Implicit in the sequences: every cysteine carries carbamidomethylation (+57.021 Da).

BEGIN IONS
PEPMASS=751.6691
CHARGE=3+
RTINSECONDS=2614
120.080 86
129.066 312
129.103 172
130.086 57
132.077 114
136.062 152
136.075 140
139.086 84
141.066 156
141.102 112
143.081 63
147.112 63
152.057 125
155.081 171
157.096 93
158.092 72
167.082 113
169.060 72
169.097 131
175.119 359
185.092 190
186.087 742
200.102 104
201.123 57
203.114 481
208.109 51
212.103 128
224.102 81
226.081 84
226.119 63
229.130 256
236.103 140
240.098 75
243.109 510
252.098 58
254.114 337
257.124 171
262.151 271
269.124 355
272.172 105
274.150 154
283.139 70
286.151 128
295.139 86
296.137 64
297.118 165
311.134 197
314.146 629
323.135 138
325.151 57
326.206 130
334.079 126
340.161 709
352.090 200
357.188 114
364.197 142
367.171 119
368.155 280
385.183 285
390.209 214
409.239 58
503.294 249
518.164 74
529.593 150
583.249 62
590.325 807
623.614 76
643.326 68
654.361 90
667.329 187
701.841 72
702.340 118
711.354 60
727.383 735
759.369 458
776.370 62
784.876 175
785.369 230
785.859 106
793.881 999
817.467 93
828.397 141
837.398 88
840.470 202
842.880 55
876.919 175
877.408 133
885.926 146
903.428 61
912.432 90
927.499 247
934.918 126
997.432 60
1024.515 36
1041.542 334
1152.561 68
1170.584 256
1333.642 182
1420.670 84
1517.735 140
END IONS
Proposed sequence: AGGQAPSS(ph)PSYENSLHSLQSR
Confidence: confident
PTMs: phosphorylation on S8; Chemical formula: C90H142N29O37P; Monoisotopic mass: 2251.9859 Da; Precursor error: -0.2 ppm; Share of listed intensity explained: 61%; Backbone bonds with an ion: 17 of 20; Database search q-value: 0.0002; Measured neutral mass: 2251.985 Da
Identified fragments: 129.066 [b2]; 136.075 [imm Y]; 141.102 [int(AP-CO)]; 157.096 [int(PS-CO)]; 158.092 [a3]; 167.082 [int(PS-H2O)]; 169.097 [int(AP)]; 175.119 [y1]; 185.092 [int(PS)]; 186.087 [b3]; 200.102 [int(QA)]; 201.123 [int(SL)]; 243.109 [int(GGQ)]; 257.124 [int(GQA)]; 262.151 [y2]; 286.151 [a4]; 296.137 [b4-H2O]; 297.118 [b4-NH3]; 314.146 [b4]; 334.079 [int(PSS(ph)-H2O)]; 352.090 [int(PSS(ph))]; 357.188 [a5]; 364.197 [y6^2]; 367.171 [b5-H2O]; 368.155 [b5-NH3]; 385.183 [b5]; 390.209 [y3]; 503.294 [y4]; 590.325 [y5]; 667.329 [y11^2]; 701.841 [y12-H2O^2]; 702.340 [y12-H2O^2 isotope]; 727.383 [y6]; 759.369 [y13^2]; 793.881 [y14-H3PO4^2]; 837.398 [y15-H3PO4^2]; 840.470 [y7]; 885.926 [y16-H3PO4^2]; 927.499 [y8]; 934.918 [y16^2]; 1024.515 [y9-NH3]; 1041.542 [y9]; 1170.584 [y10]; 1333.642 [y11]; 1420.670 [y12]; 1517.735 [y13]

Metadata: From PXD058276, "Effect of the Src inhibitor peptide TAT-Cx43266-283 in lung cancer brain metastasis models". Sample origin: Mus musculus. Lysis in 8 M urea/HEPES with phosphatase inhibitors, reduction with DTT, alkylation with iodoacetamide, immobilized trypsin digestion, AssayMAP Bravo desalting and TiO2 phosphopeptide enrichment; LC-MS/MS on a Q Exactive. Conditions of this sample: extract: phosphopeptides (titanium dioxide enrichment). Protein cleavage by trypsin. Note that the instrument was Q Exactive.